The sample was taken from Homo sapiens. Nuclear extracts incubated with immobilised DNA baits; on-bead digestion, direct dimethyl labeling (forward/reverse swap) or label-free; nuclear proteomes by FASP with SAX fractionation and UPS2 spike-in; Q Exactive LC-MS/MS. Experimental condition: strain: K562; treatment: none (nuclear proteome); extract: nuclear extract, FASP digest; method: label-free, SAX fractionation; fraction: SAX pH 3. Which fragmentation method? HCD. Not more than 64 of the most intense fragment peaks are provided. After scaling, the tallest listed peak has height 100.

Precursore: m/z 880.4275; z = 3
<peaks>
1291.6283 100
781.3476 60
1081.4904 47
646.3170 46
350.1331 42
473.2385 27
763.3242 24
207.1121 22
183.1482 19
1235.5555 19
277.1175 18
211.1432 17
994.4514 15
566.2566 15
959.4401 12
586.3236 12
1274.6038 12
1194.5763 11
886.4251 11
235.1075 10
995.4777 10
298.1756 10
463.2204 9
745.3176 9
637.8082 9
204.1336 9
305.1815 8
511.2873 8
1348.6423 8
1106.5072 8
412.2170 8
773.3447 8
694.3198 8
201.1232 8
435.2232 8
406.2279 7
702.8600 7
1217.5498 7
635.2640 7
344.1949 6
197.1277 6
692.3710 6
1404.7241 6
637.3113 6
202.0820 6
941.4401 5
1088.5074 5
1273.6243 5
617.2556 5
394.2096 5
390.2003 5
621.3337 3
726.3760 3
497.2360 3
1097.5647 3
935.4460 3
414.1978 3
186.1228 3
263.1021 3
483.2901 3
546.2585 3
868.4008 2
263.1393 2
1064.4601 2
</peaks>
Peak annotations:
204.1336,y2
305.1815,y3
406.2279,y4
566.2566,y5
694.3198,y6
781.3476,y7
994.4514,y9
1081.4904,y10
1194.5763,y11
1291.6283,y12
646.3170,y12^2
1404.7241,y13
702.8600,y13^2
235.1075,b2
350.1331,b3
463.2204,b4
635.2640,b6
763.3242,b7
959.4401,b9
1106.5072,b10
1235.5555,b11
1348.6423,b12
186.1228,y2-H2O
1064.4601,y10-NH3
1273.6243,y12-H2O
1274.6038,y12-NH3
637.3113,y12-H2O^2
637.8082,y12-NH3^2
617.2556,b6-H2O
745.3176,b7-H2O
941.4401,b9-H2O
1088.5074,b10-H2O
1217.5498,b11-H2O
207.1121,a2
435.2232,a4
183.1482,internal IP-CO
197.1277,internal PV
201.1232,internal LS
202.0820,internal SN
211.1432,internal IP
263.1021,internal FD
277.1175,internal FE
298.1756,internal PLS
344.1949,internal PVF
390.2003,internal FEI
412.2170,internal PLSN
414.1978,internal IGDQ
473.2385,internal PVFE
511.2873,internal PLSNV
586.3236,internal PVFEI
Best hit: SFDIGDQPVFEIPLSNVSQC[Carbamidomethyl]TTGK
Assignment confidence: near certain, 99%
Modifications: carbamidomethylation on C20
Elemental formula: C115H179N29O40S
Theoretical neutral mass: 2638.2585 Da
Matched intensity: 92%
Bonds covered: 18 of 23
Protein: FACT complex subunit SSRP1 (SSRP1, Q08945)
Species: Homo sapiens
Observed mass: 2638.261 Da
Order taken from the database: S1-F2, G5-D6, P8-V9, N16-V17, G23-K24